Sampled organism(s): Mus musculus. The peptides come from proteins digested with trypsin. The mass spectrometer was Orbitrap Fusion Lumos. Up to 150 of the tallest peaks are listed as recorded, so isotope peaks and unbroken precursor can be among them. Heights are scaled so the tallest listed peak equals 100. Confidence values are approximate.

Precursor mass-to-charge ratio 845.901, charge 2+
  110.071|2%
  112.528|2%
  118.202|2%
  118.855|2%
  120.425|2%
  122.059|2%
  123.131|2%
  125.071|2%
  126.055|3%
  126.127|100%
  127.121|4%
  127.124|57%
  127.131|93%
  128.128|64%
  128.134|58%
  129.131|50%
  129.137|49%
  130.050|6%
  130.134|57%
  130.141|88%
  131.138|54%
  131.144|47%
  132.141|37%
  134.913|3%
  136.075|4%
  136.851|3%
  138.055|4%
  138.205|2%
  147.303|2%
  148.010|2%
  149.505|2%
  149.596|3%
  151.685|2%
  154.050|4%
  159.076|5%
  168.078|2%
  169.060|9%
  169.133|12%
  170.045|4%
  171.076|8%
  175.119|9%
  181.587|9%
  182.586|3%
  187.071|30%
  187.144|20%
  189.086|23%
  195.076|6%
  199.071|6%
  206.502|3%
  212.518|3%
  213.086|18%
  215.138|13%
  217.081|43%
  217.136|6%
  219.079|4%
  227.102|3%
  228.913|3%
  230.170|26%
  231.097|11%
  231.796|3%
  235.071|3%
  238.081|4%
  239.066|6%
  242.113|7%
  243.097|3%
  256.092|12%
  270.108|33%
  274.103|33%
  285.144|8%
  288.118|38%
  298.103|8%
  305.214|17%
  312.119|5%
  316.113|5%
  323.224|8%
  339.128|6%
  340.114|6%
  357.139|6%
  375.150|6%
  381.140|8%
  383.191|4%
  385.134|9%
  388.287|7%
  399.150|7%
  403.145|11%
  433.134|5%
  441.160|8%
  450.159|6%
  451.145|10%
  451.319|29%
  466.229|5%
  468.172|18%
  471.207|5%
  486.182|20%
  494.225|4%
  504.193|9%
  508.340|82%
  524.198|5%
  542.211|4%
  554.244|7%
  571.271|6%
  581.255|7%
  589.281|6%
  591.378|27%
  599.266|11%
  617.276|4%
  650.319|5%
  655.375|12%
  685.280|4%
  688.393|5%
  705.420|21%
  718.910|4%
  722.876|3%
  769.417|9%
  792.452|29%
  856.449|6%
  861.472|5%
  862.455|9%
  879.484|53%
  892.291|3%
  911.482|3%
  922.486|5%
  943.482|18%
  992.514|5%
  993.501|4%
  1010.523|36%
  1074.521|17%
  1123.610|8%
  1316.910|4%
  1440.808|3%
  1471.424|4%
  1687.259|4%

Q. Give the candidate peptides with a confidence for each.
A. SEGETIMSSNM[Oxidation]GK[TMTpro] (confidence 0.99)

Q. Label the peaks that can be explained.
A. 451.319 = y_1 +K[TMTpro]; 508.340 = y_2 +G; 655.375 = y_3 +M[Oxidation]; 769.417 = y_4 +N; 856.449 = y_5 +S; 943.482 = y_6 +S; 1074.521 = y_7 +M; 217.081 = b_2 +SE; 274.103 = b_3 +G; 403.145 = b_4 +E; 504.193 = b_5 +T; 617.276 = b_6 +I; 591.378 = y_3-64; 705.420 = y_4-64; 792.452 = y_5-64; 879.484 = y_6-64; 1010.523 = y_7-64; 1123.610 = y_8-64; 199.071 = b_2-18; 256.092 = b_3-18; 385.134 = b_4-18; 486.182 = b_5-18; 599.266 = b_6-18; 189.086 = a_2; 375.150 = a_4; 589.281 = a_6; 270.108 = internal-GET-18; 288.118 = internal-GET; 298.103 = internal-EGE-18; 316.113 = internal-EGE; 305.214 = tag ion; 126.127 = reporter; 127.121 = reporter; 127.124 = reporter; 127.131 = reporter; 128.128 = reporter; 128.134 = reporter; 129.131 = reporter; 129.137 = reporter; 130.134 = reporter; 130.141 = reporter; 131.138 = reporter; 131.144 = reporter; 132.141 = reporter

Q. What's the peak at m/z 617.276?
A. The peak at m/z 617.276 is b_6: the first 6 residues (SEGETI), charge 1+.

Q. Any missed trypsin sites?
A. None present.

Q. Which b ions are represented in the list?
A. b2, b3, b4, b5 and b6.

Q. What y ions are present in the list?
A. y1, y2, y3, y4, y5, y6 and y7.